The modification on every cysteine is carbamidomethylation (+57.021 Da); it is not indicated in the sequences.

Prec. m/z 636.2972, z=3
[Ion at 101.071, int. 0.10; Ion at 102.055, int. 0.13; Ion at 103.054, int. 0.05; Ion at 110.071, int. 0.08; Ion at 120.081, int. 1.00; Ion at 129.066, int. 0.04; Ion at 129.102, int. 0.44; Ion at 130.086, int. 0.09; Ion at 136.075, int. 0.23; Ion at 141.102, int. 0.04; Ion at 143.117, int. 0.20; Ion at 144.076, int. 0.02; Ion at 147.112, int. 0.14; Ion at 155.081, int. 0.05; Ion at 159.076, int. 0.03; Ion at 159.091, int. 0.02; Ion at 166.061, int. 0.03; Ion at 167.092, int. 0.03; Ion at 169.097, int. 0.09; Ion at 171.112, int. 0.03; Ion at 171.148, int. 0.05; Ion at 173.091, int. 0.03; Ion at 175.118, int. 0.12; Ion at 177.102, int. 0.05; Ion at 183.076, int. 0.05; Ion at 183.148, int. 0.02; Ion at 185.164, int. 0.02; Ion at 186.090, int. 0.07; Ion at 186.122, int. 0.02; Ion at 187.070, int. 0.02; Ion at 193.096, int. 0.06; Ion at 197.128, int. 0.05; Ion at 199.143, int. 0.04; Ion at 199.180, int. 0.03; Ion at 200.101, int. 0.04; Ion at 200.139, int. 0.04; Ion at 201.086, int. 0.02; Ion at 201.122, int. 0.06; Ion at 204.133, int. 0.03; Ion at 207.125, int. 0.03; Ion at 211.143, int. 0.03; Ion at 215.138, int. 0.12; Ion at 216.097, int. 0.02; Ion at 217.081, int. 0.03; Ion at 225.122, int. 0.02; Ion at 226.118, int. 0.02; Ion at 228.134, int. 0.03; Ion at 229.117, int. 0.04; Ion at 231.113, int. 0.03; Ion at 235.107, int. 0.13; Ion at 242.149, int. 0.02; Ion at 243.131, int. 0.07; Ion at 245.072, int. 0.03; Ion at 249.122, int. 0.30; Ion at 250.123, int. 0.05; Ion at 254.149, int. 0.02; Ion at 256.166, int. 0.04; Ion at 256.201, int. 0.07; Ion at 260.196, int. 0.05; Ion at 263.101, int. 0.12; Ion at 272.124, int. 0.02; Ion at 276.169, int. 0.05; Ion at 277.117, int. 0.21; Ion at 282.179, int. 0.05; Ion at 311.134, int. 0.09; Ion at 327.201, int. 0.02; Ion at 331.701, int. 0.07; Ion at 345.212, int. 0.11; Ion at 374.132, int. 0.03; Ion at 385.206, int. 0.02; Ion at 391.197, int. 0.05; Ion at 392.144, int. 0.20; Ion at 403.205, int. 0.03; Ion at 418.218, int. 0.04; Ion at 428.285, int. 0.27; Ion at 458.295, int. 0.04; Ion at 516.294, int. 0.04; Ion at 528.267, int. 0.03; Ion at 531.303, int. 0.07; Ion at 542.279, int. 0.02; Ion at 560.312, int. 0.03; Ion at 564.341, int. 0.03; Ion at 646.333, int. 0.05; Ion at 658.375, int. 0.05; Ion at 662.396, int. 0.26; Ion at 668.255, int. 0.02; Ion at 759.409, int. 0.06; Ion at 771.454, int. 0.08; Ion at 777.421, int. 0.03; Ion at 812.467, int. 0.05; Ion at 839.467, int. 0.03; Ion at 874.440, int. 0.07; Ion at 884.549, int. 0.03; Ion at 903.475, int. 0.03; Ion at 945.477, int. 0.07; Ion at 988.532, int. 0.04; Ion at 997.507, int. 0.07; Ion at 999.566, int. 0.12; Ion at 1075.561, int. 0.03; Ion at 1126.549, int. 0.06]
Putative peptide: FEDFEIEGYDPHPAIK (99%)
Mods: none | Chemical formula: C89H123N19O28 | Monoisotopic mass: 1905.8785 Da | Error: -4.6 ppm | Intensity explained: 59% | Cleavages seen: 10 of 15 | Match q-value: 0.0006 | Measured neutral mass: 1905.870 Da
Assigned peaks: y1 +K = 147.11 | y2 +I = 260.20 | y4 +PA = 428.29 | y6 +PH = 662.40 | y6^2 = 331.70 | y7 +D = 777.42 | y9 +GY = 997.51 | y10 +E = 1126.55 | b2 +FE = 277.12 | b3 +D = 392.14 | b5 +FE = 668.26 | y1-H2O = 129.10 | y1-NH3 = 130.09 | y7-H2O = 759.41 | b3-H2O = 374.13 | a2 = 249.12 | int. PA-CO = 141.10 | int. EG-CO = 159.08 | int. PA = 169.10 | int. EG = 187.07 | int. EI-CO = 215.14 | int. EI-H2O = 225.12 | int. DF-CO = 235.11 | int. EI = 243.13 | int. DF = 263.10 | int. PAI = 282.18 | int. PHPA = 403.21 | int. PHPAI = 516.29 | E immonium = 102.06 | H immonium = 110.07 | F immonium = 120.08 | Y immonium = 136.08

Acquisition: Protease: trypsin. Instrument and fragmentation method: Q Exactive HF, HCD.